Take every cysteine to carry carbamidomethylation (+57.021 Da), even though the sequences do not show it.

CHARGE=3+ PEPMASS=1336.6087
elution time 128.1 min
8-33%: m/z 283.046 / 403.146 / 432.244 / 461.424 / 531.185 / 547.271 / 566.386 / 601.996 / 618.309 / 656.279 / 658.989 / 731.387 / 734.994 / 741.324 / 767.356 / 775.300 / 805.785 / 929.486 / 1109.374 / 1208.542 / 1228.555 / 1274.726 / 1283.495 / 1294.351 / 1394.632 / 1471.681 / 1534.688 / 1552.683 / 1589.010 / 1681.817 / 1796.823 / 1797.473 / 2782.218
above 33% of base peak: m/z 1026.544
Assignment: GNAAVECLAHGQWSAPFPTCGDPLGCNNPPTLADGDIK (confidence 0.90)
Mods: only the fixed ones
From protein: Sushi domain-containing protein (A0A671VP16)
Organism: Sparus aurata
Labelled peaks: y4 = 432.24, int. PTCGD = 531.19, y5 = 547.27, y6 = 618.31, int. PLGCNN = 656.28, y7 = 731.39, b14 2+ = 741.32, y9 = 929.49, y10 = 1026.54, b12 = 1208.54, y23 2+ = 1228.56, b13 = 1394.63, y14 = 1471.68, b15-H2O = 1534.69, b15 = 1552.68, y16 = 1681.82, b17 = 1796.82, y26-H2O = 2782.22

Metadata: Organism(s): Sparus aurata. Conditions of this sample: material: liver; trial: net handling; time: 45 days. The proteins had been digested by trypsin. Measured on Q Exactive.